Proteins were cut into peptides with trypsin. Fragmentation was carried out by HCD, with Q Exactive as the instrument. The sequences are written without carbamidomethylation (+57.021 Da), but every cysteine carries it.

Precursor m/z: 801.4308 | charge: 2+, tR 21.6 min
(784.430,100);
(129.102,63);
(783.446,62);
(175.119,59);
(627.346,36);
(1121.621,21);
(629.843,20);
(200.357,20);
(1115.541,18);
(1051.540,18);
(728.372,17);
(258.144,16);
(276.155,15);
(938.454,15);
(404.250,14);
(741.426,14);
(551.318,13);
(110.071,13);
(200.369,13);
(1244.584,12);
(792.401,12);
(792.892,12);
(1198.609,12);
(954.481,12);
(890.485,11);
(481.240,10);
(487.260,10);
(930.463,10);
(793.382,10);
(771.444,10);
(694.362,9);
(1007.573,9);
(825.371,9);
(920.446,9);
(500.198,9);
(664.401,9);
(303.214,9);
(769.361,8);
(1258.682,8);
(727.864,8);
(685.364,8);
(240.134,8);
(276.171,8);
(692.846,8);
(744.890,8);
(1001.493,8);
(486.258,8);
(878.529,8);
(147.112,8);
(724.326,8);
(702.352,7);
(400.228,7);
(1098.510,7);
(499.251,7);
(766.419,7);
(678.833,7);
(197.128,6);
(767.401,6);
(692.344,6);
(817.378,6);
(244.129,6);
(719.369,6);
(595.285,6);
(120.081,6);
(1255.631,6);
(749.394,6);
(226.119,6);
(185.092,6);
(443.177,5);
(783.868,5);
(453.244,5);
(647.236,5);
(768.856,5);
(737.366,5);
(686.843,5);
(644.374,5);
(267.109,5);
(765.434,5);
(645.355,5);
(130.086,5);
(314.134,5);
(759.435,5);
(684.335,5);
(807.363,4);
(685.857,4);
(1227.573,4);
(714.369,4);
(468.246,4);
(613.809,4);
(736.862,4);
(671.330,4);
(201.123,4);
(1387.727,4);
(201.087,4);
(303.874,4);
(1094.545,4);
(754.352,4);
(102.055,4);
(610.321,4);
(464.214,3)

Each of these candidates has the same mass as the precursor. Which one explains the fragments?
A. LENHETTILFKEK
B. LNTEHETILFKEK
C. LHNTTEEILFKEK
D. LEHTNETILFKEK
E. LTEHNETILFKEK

Answer: E
For the b and y ions, the match counts are 13 for A, 15 for B, 11 for C, 17 for D and 21 for E.

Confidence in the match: 99%
Annotation:
immonium E: 102.055
immonium H: 110.071
immonium F: 120.081
y(1)-H2O: 129.102
y(1)-NH3: 130.086
y(1): 147.112
b(2)-H2O: 197.128
y(2)-H2O: 258.144
y(2): 276.155
y(3): 404.250
a(4): 453.244
b(4): 481.240
y(4): 551.318
b(5): 595.285
y(10)^2: 629.843
y(5): 664.401
y(11)-H2O^2: 685.364
y(11)-NH3^2: 685.857
y(11)^2: 694.362
b(12)-H2O^2: 719.369
b(6): 724.326
b(12)^2: 728.372
y(12)^2: 744.890
b(7)-H2O: 807.363
b(7): 825.371
y(7): 878.529
b(8)-H2O: 920.446
b(8): 938.454
y(8): 1007.573
b(9): 1051.540
y(9): 1121.621
b(10): 1198.609
y(10): 1258.682
y(11): 1387.727